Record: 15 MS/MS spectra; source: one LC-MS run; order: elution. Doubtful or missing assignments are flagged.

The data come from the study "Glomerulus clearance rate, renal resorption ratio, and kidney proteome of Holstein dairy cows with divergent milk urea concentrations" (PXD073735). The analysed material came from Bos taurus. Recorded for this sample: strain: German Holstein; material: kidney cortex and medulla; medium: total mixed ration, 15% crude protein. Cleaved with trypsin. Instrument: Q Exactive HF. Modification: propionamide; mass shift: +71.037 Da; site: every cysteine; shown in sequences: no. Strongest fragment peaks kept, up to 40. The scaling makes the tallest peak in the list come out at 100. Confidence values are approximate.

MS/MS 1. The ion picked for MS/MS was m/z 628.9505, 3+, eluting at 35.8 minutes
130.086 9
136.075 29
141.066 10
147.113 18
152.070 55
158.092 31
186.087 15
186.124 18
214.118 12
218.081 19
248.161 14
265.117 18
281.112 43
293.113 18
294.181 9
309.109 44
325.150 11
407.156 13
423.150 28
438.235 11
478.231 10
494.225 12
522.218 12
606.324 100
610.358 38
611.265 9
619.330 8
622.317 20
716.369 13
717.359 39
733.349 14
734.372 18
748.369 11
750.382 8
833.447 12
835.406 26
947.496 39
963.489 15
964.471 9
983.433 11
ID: NATDLQNSGM(ox)SEEELTK via the M+2 peak (confidence 85%)
Assigned peaks:
147.11  y1
248.16  y2
619.33  y5
748.37  y6
835.41  y7
186.09  b2
130.09  y1-NH3
158.09  a2

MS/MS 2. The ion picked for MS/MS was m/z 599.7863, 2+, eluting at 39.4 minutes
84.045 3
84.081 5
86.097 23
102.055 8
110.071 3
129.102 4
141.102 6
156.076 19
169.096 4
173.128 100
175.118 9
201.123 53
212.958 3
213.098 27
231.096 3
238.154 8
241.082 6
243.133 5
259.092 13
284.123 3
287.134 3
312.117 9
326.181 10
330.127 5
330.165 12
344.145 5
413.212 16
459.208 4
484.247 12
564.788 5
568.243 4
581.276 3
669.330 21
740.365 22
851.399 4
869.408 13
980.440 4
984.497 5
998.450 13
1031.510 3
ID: SLEEAANASLGH (confidence 99%)
Assigned peaks:
156.08  y1
213.10  y2
326.18  y3
413.21  y4
484.25  y5
669.33  y7
740.37  y8
869.41  y9
998.45  y10
201.12  b2
330.17  b3
459.21  b4
851.40  y9-H2O
980.44  y10-H2O
173.13  a2
231.10  int. EE-CO
241.08  int. EE-H2O
243.13  int. LE
259.09  int. EE
312.12  int. EEA-H2O
330.13  int. EEA
84.05  E-H2O immonium
86.10  L/I immonium
102.06  E immonium
110.07  H immonium

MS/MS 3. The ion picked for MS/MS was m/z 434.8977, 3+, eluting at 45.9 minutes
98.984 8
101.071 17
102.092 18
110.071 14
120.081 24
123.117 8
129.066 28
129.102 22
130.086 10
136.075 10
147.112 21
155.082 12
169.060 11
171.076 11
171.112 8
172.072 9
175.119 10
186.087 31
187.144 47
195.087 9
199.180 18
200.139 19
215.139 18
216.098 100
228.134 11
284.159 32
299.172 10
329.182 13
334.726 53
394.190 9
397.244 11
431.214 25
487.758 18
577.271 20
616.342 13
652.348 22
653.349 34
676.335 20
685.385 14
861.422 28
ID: TNILGQVGH(ox)GYK (confidence 70%)
Assigned peaks:
147.11  y1
577.27  y5
676.34  y6
861.42  y8
431.21  y8++
487.76  y9++
216.10  b2
329.18  b3
129.10  y1-H2O
130.09  y1-NH3
394.19  y7-NH3++
299.17  int. LGQ
101.07  Q immonium
110.07  H immonium
136.08  Y immonium

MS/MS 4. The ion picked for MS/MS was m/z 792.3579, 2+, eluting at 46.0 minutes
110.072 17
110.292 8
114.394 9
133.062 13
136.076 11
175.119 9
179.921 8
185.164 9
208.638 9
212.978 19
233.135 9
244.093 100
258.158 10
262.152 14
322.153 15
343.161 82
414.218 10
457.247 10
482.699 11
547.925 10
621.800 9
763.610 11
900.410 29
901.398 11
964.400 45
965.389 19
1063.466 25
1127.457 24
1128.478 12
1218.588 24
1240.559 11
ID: DQVIYPDSVEDM(ox)R via the M+1 peak (confidence 99%)
Assigned peaks:
175.12  y1
322.15  y2
964.40  y8
482.70  y8++
1127.46  y9
1240.56  y10
244.09  b2
343.16  b3
258.16  y2-CH4SO
1063.47  y9-CH4SO
900.41  b8-H2O
901.40  b8-NH3
136.08  Y immonium

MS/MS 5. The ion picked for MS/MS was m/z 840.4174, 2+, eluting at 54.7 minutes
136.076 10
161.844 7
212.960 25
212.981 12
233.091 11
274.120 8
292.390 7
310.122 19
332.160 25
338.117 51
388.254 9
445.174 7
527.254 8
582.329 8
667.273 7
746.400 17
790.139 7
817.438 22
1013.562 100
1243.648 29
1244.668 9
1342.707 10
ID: YCVTEPVAGSDVAGIK (confidence 90%)
Assigned peaks:
388.25  y4
746.40  y8
817.44  y9
1013.56  y11
1243.65  y13
1342.71  y14
338.12  b2
667.27  b5
310.12  a2
274.12  int. CV
136.08  Y immonium

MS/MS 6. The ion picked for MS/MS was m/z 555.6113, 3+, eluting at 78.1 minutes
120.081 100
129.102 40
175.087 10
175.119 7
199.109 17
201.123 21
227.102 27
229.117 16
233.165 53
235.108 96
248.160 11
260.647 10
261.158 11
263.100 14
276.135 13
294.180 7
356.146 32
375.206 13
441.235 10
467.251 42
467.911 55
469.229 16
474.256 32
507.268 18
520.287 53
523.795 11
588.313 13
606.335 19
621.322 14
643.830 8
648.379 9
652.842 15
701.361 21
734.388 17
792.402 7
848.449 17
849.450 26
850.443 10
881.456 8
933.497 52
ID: DFPEELPGMKPFTR via the M+1 peak (confidence 99%)
Assigned peaks:
175.12  y1
520.29  y4
260.65  y4++
648.38  y5
933.50  y8
467.25  y8++
523.80  y9++
588.31  y10++
652.84  y11++
701.36  y12++
467.91  y12+++
263.10  b2
643.83  y11-H2O++
235.11  a2
199.11  int. PE-CO
227.10  int. PE
356.15  int. PEE
469.23  int. PEEL
120.08  F immonium

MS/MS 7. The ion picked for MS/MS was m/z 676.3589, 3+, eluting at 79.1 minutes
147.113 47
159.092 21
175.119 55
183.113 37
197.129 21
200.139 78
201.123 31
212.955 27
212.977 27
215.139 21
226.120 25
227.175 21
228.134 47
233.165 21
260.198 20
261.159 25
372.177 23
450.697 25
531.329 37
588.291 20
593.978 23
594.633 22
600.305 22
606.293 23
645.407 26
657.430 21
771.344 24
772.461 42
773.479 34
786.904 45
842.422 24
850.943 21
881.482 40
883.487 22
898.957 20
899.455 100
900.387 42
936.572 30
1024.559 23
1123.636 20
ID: HLQGSTM(ox)ELLQDANVIIK via the M+1 peak (confidence 90%)
Assigned peaks:
147.11  y1
260.20  y2
657.43  y6
772.46  y7
771.34  b7
900.39  b8
450.70  b8++
883.49  y8-NH3
606.29  b6-H2O

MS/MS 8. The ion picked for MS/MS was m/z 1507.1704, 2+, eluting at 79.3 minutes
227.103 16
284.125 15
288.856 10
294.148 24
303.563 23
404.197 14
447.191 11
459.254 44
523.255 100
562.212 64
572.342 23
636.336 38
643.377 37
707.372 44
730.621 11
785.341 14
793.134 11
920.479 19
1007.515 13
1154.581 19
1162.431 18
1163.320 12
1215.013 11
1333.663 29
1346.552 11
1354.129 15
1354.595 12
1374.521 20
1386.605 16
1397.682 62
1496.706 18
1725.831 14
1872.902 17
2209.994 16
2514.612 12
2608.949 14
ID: VAAPEGYDCYFDNVGGEFSNVAITQM(ox)K via the M+1 peak (confidence 90%)
Assigned peaks:
294.15  y2
523.26  y4
636.34  y5
707.37  y6
920.48  y8
1007.52  y9
1154.58  y10
1397.68  y13
1725.83  y16
1872.90  y17
2209.99  y19
404.20  y3-H2O
459.25  y4-CH4SO
572.34  y5-CH4SO
643.38  y6-CH4SO
785.34  b8-H2O
227.10  int. PE
284.13  int. PEG
562.21  int. PEGYD

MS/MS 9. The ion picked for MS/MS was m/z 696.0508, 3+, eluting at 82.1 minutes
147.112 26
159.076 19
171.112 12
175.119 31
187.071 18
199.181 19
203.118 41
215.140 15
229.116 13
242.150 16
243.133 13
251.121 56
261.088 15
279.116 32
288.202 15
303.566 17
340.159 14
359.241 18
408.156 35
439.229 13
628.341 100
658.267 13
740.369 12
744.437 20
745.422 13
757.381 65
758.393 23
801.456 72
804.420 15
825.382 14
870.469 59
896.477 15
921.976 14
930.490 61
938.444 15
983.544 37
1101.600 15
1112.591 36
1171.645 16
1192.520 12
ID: AGGATVLSGSIAGLEGGSQLALR via the M+1 peak (confidence 90%)
Assigned peaks:
175.12  y1
288.20  y2
359.24  y3
744.44  y7
801.46  y8
1171.65  y12
340.16  b5-H2O
439.23  b6-H2O
896.48  b11-H2O
242.15  int. IAG

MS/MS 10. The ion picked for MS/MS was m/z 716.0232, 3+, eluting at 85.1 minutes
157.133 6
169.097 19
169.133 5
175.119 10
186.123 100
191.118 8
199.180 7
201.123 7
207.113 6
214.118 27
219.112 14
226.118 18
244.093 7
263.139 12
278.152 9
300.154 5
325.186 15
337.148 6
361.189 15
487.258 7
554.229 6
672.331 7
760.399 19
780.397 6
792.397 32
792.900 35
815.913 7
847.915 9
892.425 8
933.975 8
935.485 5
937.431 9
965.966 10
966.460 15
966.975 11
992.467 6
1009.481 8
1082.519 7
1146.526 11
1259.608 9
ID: NVFAEPQVLHNDLIM(ox)EMK via the M+2 peak (confidence 90%); or NVFAEPQVLHNDLIMEM(ox)K via the M+2 peak (confidence 5%)
Assigned peaks, taking the likeliest candidate:
278.15  y2
554.23  y4
780.40  y6
1146.53  y9
1259.61  y10
792.40  y13++
892.43  y15++
965.97  y16++
214.12  b2
361.19  b3
1082.52  y9-CH4SO
760.40  y13-CH4SO++
847.92  y14-H2O++
933.98  y16-CH4SO++
186.12  a2
191.12  int. FA-CO
219.11  int. FA
226.12  int. PQ
325.19  int. PQV
792.90  y13++ isotope
966.46  y16++ isotope

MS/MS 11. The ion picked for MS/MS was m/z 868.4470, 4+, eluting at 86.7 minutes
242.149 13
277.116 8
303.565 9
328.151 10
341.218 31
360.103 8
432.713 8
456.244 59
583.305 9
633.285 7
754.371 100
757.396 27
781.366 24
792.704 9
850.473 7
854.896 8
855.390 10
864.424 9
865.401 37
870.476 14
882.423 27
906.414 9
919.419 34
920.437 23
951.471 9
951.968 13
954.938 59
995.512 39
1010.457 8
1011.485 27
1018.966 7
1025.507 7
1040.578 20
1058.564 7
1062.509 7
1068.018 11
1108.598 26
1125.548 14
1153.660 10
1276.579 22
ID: VLQPPPEQEHAQYVGLDFEAILIQPSNPPDK via the M+1 peak (confidence 85%)
Assigned peaks:
456.24  y4
754.37  y7
882.42  y8
995.51  y9
1108.60  y10
341.22  b3
951.47  b17++
864.42  y8-H2O
865.40  y8-NH3
432.71  y8-H2O++
242.15  int. LQ
277.12  int. FE
951.97  b17++ isotope

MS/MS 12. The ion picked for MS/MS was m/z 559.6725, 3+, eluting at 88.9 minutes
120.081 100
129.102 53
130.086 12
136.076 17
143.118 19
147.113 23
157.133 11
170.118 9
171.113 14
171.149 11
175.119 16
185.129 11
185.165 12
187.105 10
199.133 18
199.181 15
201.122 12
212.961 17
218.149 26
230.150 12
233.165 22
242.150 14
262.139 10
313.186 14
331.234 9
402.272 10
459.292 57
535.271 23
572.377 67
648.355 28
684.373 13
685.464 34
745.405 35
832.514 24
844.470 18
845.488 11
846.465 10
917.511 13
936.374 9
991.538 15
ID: TKLSSLDVFLIGAIAK via the M+1 peak (confidence 99%)
Assigned peaks:
147.11  y1
218.15  y2
331.23  y3
402.27  y4
459.29  y5
572.38  y6
685.46  y7
230.15  b2
745.41  b7
844.47  b8
991.54  b9
129.10  y1-H2O
130.09  y1-NH3
201.12  y2-NH3
143.12  int. IG-CO
157.13  int. AI-CO
171.11  int. IG
185.13  int. AI
242.15  int. IGA
313.19  int. GAIA
120.08  F immonium

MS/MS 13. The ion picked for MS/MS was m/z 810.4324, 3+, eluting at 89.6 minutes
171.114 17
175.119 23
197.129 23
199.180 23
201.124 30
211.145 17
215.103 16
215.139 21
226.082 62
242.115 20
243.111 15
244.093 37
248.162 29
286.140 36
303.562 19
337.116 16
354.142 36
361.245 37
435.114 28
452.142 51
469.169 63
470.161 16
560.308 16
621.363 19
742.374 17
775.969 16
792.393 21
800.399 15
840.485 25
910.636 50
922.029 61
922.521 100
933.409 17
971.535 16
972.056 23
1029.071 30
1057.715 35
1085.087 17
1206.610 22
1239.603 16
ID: ENQDVYEENLHFPLLLILTK via the M+1 peak (confidence 90%)
Assigned peaks:
248.16  y2
361.25  y3
910.64  y8
1057.72  y9
775.97  y13++
840.49  y14++
922.03  y15++
1029.07  y17++
244.09  b2
226.08  b2-H2O
354.14  b3-H2O
469.17  b4-H2O
197.13  int. LT-H2O
211.15  int. PL
215.10  int. DV
215.14  int. LT
243.11  int. NQ

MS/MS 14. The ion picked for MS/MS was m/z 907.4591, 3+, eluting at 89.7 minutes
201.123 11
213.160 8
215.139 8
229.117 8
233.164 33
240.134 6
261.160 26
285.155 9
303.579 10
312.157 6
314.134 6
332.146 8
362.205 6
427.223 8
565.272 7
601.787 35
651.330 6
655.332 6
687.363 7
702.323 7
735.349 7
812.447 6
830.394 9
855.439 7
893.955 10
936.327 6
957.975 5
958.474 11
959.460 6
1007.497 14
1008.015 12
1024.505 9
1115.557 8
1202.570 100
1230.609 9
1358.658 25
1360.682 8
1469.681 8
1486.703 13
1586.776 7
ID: LFTETLVESLVQGVPFQQHQFDR via the M+2 peak (confidence 60%); or LFTETLVESLVQ(deam)GVPFQQHQFDR via the M+1 peak (confidence 30%)
Assigned peaks, taking the likeliest candidate:
565.27  y4
702.32  y5
830.39  y6
1202.57  y9
601.79  y9++
651.33  y10++
1358.66  y11
1486.70  y12
957.98  y16++
1007.50  y17++
261.16  b2
362.21  b3
1469.68  y12-NH3
735.35  y12-NH3++
687.36  b6-H2O
233.16  a2
201.12  int. SL
213.16  int. LV
215.14  int. TL
229.12  int. VE
285.16  int. VQG
314.13  int. TET-H2O
332.15  int. TET
958.47  y16++ isotope

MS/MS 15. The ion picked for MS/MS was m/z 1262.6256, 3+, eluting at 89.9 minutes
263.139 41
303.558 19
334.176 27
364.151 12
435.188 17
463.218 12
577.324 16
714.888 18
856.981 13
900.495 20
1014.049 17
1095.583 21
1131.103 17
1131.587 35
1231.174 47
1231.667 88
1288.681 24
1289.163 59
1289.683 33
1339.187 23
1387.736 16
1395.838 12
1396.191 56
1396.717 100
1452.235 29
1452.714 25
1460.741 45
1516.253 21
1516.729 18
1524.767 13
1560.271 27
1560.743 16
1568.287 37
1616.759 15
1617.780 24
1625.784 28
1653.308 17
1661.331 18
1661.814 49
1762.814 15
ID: VYAEADSQENTDSLAYEVSLAVFQLAGGIGERPQR via the M+2 peak (confidence 90%)
Assigned peaks:
577.32  y11++
714.89  y13++
1014.05  y19++
1095.58  y20++
1131.10  y21++
1231.17  y23++
1288.68  y24++
1339.19  y25++
1460.74  y27++
1524.77  y28++
1568.29  y29++
1625.78  y30++
1661.33  y31++
263.14  b2
334.18  b3
463.22  b4
1452.24  y27-NH3++
1516.25  y28-NH3++
364.15  int. YAE
435.19  int. YAEA
1231.67  y23++ isotope